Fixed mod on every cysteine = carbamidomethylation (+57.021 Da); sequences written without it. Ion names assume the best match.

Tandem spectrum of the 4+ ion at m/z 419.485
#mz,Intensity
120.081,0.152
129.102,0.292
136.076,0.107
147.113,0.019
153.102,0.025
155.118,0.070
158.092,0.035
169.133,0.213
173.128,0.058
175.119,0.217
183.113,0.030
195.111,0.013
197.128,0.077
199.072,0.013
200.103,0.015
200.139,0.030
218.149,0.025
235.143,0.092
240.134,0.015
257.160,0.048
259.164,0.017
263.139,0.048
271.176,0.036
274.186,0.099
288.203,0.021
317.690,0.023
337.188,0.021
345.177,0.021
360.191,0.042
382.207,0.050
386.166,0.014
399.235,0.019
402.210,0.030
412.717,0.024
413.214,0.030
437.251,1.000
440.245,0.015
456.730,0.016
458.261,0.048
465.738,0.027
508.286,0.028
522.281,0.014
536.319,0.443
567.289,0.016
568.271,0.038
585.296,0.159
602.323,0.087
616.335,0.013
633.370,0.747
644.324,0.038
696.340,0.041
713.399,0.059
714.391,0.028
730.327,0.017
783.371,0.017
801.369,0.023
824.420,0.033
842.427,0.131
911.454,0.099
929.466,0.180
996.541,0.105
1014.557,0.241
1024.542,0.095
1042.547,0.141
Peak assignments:
* 175.119 = y1
* 274.186 = y2
* 437.251 = y3
* 536.319 = y4
* 633.370 = y5
* 200.139 = b2
* 271.176 = b3
* 399.235 = b4
* 585.296 = b6
* 713.399 = b7
* 842.427 = b8
* 929.466 = b9
* 1042.547 = b10
* 158.092 = y1-NH3
* 257.160 = y2-NH3
* 616.335 = y5-NH3
* 183.113 = b2-NH3
* 382.207 = b4-NH3
* 567.289 = b6-H2O
* 568.271 = b6-NH3
* 824.420 = b8-H2O
* 412.717 = b8-H2O^2+
* 413.214 = b8-NH3^2+
* 911.454 = b9-H2O
* 456.730 = b9-NH3^2+
* 1024.542 = b10-H2O
* 1014.557 = a10
* 169.133 = internal PV-CO
* 197.128 = internal PV
* 200.103 = internal AQ
* 235.143 = internal VY-CO
* 263.139 = internal VY
* 345.177 = internal KES
* 360.191 = internal PVY
* 386.166 = internal AQGE
* 458.261 = internal KESI
* 136.076 = imm Y
Likeliest peptide: KAAQGEKESIPVYVR (0.99)
Modifications: none; Elemental formula: C74H123N21O23; Share of listed intensity explained: 79%; Bonds covered: 12 of 14; Neutral mass: 1673.911 Da; Residues whose order the peaks leave open: K1-A2, G5-E6

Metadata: The sample was taken from Sordaria macrospora. Recorded for this sample: strain: R19027 (wild type); genotype: wild type; genome: PRJNA391581; material: mycelium; time: 7 days; medium: BMM liquid medium; method: trypsin digestion, pH 8. Digestion protease: trypsin.